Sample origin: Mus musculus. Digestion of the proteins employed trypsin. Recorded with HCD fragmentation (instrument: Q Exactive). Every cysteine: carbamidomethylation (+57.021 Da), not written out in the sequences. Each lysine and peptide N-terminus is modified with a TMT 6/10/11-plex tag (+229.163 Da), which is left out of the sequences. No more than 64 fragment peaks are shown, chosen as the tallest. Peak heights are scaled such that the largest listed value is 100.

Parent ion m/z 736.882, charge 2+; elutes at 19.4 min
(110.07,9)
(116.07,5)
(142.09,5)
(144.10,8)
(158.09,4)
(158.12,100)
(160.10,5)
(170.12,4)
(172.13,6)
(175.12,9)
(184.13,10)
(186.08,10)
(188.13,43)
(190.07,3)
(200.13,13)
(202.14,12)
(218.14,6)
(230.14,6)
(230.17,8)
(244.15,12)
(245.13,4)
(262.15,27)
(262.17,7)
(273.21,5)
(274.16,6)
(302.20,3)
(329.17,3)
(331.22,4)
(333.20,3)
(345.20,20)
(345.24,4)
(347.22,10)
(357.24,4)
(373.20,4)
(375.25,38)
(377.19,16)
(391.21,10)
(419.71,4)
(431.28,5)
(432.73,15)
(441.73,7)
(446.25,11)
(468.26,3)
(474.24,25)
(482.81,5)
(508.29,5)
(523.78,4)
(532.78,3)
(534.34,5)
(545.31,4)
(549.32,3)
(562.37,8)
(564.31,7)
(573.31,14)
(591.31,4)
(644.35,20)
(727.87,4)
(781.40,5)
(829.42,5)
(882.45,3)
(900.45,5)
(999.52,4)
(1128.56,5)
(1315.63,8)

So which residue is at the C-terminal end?
Arginine, symbol R.

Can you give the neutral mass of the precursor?
By the relation M = (m/z − 1.00728) × 2, M is 1471.749 Da.

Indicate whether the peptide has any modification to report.
None to report.

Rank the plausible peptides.
DEVAHTVTESR, probability 99%

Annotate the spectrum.
262.15 = y(2) | 474.24 = b(2) | 644.35 = b(4) | 345.20 = b(1) | 432.73 = b(6)-H2O^2 | 573.31 = b(3) | 446.25 = a(2) | 391.21 = b(5)^2 | 175.12 = y(1) | 110.07 = imm. H | 230.17 = tag ion | 441.73 = b(6)^2 | 900.45 = y(8) | 1128.56 = y(10) | 781.40 = b(5) | 829.42 = y(7) | 545.31 = a(3) | 158.09 = y(1)-NH3 | 245.13 = y(2)-NH3 | 727.87 = parent-H2O^2 | 999.52 = y(9) | 591.31 = y(5) | 532.78 = b(8)-H2O^2 | 882.45 = b(6)

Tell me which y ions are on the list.
y1, y2, y5, y7, y8, y9 and y10.

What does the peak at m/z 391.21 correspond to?
That peak, m/z 391.21, is b(5)^2: the first 5 residues (DEVAH), charge 2+.